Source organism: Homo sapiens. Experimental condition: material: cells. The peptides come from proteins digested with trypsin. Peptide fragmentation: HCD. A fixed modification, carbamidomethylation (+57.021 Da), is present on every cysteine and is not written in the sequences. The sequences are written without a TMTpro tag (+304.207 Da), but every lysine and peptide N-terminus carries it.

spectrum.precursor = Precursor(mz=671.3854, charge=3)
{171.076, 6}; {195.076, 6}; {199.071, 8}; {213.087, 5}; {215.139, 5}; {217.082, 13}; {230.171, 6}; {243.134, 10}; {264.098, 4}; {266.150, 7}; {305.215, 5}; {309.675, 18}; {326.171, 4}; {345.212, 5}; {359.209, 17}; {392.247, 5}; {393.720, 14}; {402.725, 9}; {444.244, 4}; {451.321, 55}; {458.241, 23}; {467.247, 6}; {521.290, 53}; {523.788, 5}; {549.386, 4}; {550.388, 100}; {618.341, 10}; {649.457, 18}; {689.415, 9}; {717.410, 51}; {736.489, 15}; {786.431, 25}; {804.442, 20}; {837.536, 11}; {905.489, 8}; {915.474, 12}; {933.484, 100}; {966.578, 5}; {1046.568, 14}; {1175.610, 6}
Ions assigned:
y(1)+ +K 451.32
y(2)+ +V 550.39
y(3)+ +V 649.46
y(4)+ +S 736.49
y(5)+ +T 837.54
y(6)+ +E 966.58
b(1)+ +S 392.25
b(2)+ +E 521.29
b(3)+ +P 618.34
b(4)+ +V 717.41
b(5)+ +S 804.44
b(6)+ +E 933.48
b(7)+ +I 1046.57
b(8)+ +E 1175.61
b(5)-H2O+ 786.43
b(6)-H2O+ 915.47
a(4)+ 689.42
a(6)+ 905.49
internal SE-H2O 199.07
internal EI-CO 215.14
internal SE 217.08
internal EI 243.13
internal EPV 326.17
cleaved tag 305.22
Candidate: SEPVSEIETSVVK
P(correct): 0.99
Molecular formula: C76[13C]14H152N16[15N]4O30
Monoisotopic mass: 2011.1334 Da
Cleavages seen: 12 of 12
Protein match: Pleckstrin homology domain-containing family A member 5 (PLEKHA5, Q9HAU0)
Location: 828-840
Measured neutral mass: 2011.134 Da
Stretches of unproven order: none